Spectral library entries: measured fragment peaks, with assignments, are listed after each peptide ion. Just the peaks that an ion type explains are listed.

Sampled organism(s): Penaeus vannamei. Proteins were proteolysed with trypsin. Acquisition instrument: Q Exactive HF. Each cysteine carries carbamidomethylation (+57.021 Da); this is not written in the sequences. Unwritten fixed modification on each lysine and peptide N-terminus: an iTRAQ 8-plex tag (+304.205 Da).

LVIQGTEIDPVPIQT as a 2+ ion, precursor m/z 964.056
• 101.072 0.18 <Q immonium>
• 230.113 0.93 <y2-H2O+>
• 231.097 0.74 <y2-NH3+>
• 248.124 0.88 <y2+>
• 312.154 0.13 <internal DPV>
• 339.202 0.97 <internal PIQ>
• 418.290 0.81 <b1+>
• 440.251 0.15 <y4-H2O+>
• 458.260 1.00 <y4+>
• 517.358 0.67 <b2+>
• 630.442 0.42 <b3+>
• 758.500 0.41 <b4+>
• 1045.618 0.41 <b7+>
• 1158.698 0.21 <b8+>
• 1273.723 0.67 <b9+>
• 1469.851 0.17 <b11+>
Est. probability: 0.99